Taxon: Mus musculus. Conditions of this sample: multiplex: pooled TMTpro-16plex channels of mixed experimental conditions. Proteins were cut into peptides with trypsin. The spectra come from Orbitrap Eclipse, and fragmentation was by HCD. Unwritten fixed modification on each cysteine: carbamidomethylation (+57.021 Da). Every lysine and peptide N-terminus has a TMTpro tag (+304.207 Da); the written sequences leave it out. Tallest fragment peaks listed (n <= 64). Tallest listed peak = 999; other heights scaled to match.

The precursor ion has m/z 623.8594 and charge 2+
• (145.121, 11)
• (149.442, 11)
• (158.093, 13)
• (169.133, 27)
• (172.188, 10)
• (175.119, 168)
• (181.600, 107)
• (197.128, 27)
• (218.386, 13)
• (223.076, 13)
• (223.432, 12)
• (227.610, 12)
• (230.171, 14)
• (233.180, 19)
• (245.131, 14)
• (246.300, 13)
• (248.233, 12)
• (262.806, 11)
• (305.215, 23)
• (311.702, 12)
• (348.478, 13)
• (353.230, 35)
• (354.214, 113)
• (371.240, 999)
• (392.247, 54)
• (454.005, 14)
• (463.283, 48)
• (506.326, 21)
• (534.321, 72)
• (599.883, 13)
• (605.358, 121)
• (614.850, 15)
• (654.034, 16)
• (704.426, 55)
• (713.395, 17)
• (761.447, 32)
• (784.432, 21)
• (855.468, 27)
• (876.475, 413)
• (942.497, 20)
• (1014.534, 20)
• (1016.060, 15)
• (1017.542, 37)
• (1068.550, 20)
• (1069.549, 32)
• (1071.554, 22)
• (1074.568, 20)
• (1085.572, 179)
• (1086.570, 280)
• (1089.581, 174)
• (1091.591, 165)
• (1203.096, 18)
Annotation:
- 371.24: y3
- 876.48: b7
- 175.12: y1
- 605.36: b4
- 354.21: y3-NH3
- 534.32: b3
- 704.43: b5
- 392.25: b1
- 463.28: b2
- 353.23: y3-H2O
- 761.45: b6
- 169.13: internal PV-CO
- 855.47: y9
- 197.13: internal PV
- 305.22: tag ion
- 784.43: y8
- 506.33: a3
- 713.40: y7
- 614.85: parent-H2O 2+
- 158.09: y1-NH3
Interpretation: SAAAVGDPVR
Est. probability: 0.99
PTMs: only the fixed ones
Formula: C47[13C]7H92N14[15N]2O17
Theoretical neutral mass: 1245.7002 Da
Intensity explained: 63%
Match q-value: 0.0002
Measured neutral mass: 1245.704 Da
Specificity: one end was not made by the enzyme